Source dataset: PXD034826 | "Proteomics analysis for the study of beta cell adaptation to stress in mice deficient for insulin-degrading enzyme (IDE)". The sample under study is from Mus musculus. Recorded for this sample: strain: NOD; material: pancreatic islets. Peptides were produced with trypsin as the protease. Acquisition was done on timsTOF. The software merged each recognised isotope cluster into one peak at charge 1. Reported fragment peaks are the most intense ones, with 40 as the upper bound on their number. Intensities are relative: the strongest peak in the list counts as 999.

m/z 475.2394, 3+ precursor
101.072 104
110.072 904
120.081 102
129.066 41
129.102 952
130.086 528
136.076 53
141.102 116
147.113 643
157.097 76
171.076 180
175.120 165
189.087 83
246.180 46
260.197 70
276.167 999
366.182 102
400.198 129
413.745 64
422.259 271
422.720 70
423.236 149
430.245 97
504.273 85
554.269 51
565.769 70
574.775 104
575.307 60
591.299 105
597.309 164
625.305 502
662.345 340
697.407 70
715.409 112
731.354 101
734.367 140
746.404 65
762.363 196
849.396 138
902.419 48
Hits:
- (cam)-GREPGAHSALDTR: tentative, 60%
- GRE(cam)PGAHSALDTR: doubtful, 5%
Localization is not certain.
What each peak is, assuming the first:
175.120 → y1
276.167 → y2
504.273 → y4
575.307 → y5
662.345 → y6
400.198 → b3
554.269 → b5
625.305 → b6
762.363 → b7
849.396 → b8
574.775 → b11^2
902.419 → b9-H2O
565.769 → b11-H2O^2
597.309 → a6
734.367 → a7
101.072 → internal-GA-CO
129.066 → internal-GA
110.072 → H immonium